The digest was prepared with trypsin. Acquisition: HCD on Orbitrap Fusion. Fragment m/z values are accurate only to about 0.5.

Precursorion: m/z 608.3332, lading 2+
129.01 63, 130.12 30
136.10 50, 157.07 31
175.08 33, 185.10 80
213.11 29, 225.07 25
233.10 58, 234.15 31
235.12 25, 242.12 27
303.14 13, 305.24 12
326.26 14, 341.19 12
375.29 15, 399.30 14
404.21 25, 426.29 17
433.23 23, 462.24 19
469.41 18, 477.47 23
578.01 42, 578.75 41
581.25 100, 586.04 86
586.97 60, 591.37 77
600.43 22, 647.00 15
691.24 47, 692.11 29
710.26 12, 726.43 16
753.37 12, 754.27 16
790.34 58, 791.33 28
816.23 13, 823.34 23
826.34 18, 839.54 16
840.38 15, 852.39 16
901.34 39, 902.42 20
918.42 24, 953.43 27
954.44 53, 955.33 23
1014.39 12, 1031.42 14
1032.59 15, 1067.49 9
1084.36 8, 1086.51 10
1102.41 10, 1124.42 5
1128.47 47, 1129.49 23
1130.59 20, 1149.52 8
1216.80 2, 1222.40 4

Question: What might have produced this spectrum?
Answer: LALQVEEQASK, 99%

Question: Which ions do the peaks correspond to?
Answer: {"y(1)-H2O": 129.01, "a(2)": 157.07, "b(2)": 185.10, "y(3)": 305.24, "b(4)": 426.29, "y(4)": 433.23, "y(6)": 691.24, "y(7)": 790.34, "y(7) isotope": 791.33, "y(8)": 918.42, "y(9)-NH3": 1014.39, "y(9)": 1031.42, "y(10)": 1102.41}